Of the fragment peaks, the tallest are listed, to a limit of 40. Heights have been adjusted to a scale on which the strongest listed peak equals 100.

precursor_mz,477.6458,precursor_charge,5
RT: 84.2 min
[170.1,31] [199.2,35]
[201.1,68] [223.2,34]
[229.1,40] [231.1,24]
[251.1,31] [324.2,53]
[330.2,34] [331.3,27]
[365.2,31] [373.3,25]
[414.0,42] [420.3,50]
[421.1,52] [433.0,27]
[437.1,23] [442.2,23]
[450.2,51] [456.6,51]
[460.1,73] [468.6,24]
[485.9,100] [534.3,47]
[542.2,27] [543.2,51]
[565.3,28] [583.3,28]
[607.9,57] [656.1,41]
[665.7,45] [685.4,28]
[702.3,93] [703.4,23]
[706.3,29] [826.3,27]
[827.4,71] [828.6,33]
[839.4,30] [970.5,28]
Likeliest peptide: QPDLFKDIVNMLMHHDRFK (90%)
Formula: C107H166N30O28S2 | Calculated mass: 2383.1929 Da | Precursor error: -0.1 ppm | Intensity explained: 38% | Cleavages seen: 8 of 18 | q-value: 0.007 | Order not fixed by the main ion series: Q1-K6, D7-N10, R17-K19
Fragment annotation: 485.9 [y7^2+]; 702.3 [y5]; 607.9 [y9^2+]; 450.2 [y3]; 420.3 [y6^2+]; 365.2 [b6^2+]; 839.4 [y6]; 565.3 [y4]; 970.5 [y7]; 583.3 [b5-H2O]; 685.4 [y5-NH3]; 542.2 [y8^2+]; 826.3 [b7-H2O]; 703.4 [y5 13C]; 437.1 [b4-NH3]

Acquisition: Sample from Homo sapiens. Proteolysis was carried out with trypsin. Acquisition: HCD on Orbitrap Fusion Lumos. Fragment tolerance: 0.5 m/z.